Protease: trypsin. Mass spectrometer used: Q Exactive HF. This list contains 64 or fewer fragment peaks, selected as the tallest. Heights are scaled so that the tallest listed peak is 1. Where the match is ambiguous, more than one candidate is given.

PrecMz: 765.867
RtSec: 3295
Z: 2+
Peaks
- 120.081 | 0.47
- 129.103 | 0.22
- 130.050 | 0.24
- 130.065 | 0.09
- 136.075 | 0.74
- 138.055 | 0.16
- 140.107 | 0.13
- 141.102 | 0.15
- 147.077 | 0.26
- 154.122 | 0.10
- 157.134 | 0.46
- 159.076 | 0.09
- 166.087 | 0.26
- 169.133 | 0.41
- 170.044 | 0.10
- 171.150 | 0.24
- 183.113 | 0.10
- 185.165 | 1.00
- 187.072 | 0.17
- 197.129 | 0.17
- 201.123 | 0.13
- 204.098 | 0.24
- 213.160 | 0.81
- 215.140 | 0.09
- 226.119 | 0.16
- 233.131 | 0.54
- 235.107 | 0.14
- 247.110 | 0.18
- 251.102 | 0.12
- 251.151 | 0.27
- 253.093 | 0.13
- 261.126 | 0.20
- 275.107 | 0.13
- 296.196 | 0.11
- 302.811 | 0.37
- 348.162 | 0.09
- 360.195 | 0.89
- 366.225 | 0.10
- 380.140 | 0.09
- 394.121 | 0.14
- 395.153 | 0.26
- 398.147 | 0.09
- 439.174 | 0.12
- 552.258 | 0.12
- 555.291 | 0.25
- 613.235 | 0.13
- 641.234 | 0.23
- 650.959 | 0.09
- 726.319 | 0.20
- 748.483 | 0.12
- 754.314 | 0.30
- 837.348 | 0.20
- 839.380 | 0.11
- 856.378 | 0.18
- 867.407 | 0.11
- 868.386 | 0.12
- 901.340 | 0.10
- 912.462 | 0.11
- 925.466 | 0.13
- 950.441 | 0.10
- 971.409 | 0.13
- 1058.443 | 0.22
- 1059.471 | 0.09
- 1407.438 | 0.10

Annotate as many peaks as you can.
147.077  y1 +Q
204.098  y2 +G
555.291  y5 +HLT
971.409  y8 +DWD
1058.443  y9 +S
213.160  b2 +LV
360.195  b3 +M(+15.99)
130.050  y1-NH3
187.072  y2-NH3
839.380  y7-NH3
296.196  b3-CH4SO
185.165  a2
439.174  internal WDH
552.258  internal WDHL

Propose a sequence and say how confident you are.
LVM(+15.99)LSDWDHLTGQ - 0.99

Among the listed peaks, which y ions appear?
y1, y2, y5, y8 and y9.

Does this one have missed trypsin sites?
No.

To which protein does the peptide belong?
Laccase abr2 (abr2, E9RBR0, Aspergillus fumigatus), residues 168 to 180.